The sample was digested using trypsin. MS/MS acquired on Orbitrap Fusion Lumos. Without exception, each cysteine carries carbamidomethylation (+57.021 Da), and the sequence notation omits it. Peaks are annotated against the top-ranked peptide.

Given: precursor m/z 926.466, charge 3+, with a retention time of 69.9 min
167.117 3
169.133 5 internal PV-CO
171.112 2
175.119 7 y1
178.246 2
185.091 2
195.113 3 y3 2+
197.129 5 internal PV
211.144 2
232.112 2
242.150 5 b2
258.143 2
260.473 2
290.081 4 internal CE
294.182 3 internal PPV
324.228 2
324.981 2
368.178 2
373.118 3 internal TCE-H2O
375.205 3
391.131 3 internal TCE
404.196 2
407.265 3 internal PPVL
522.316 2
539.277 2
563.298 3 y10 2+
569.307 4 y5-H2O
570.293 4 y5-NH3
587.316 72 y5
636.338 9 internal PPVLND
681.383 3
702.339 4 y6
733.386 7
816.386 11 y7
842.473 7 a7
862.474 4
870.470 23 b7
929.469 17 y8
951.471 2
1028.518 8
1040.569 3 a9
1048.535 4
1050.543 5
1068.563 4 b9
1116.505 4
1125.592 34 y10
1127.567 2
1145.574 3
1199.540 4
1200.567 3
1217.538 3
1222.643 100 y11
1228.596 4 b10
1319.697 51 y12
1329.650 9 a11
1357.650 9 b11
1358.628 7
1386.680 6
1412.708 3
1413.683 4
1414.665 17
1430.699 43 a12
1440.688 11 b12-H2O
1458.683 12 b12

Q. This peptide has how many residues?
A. A total of 24 residues.

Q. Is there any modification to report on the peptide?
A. No modifications to list.

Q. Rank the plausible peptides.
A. LQTIREEPTCETPPPVLNDPTVDR
Reliability: almost certain

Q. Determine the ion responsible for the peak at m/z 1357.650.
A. The annotation at m/z 1357.650 is b11, which stands for the first 11 residues (LQTIREEPTCE), charge 1+.

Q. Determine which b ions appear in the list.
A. b2, b7, b9, b10, b11 and b12.

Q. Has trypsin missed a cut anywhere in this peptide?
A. The chain stayed uncut after R5, which makes 1.

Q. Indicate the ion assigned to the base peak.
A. m/z 1222.643: y11, the last 11 residues (PPVLNDPTVDR), charge 1+.